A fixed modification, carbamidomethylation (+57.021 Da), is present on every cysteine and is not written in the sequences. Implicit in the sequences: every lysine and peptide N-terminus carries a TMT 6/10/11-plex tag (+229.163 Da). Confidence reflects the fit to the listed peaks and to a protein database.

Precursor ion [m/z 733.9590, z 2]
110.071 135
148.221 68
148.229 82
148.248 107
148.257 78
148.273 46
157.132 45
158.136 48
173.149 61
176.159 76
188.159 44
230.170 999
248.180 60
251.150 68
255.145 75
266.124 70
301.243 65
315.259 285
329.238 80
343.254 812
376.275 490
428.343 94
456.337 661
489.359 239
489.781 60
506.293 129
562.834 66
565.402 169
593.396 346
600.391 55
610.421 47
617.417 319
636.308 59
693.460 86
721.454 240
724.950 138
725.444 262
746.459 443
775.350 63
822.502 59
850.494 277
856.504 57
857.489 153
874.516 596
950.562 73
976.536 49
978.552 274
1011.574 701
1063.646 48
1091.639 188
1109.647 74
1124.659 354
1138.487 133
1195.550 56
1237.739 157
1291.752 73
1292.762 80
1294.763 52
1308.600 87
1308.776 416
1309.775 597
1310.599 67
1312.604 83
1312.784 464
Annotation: 230.170: cleaved tag | 343.254: b1 | 1011.574: y6 | 456.337: b2 | 874.516: y5 | 376.275: y1 | 746.459: y4 | 1124.659: y7 | 593.396: b3 | 617.417: y3 | 315.259: a1 | 850.494: b5 | 978.552: b6 | 725.444: precursor-NH3(2+) | 721.454: b4 | 489.359: y2 | 1091.639: b7 | 565.402: a3 | 857.489: y5-NH3 | 724.950: precursor-H2O(2+) | 110.071: immonium H | 506.293: y6(2+) | 428.343: a2 | 693.460: a4 | 950.562: a6 | 266.124: int. HQ | 251.150: int. LH | 562.834: y7(2+) | 489.781: b6(2+) | 822.502: a5 | 856.504: y5-H2O | 600.391: y3-NH3 | 1063.646: a7
Assignment: LLHQEQLK (prob. 0.99)
Modifications: only the fixed ones | Chemical formula: C61[13C]8H117N15[15N]2O17 | Precursor error: +0.8 ppm | Intensity explained: 72% | Bond coverage: 7 of 7

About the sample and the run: organism=Felis catus. Sample conditions: material: kidney cortex. Digestion protease: trypsin. Recorded on Orbitrap Fusion Lumos.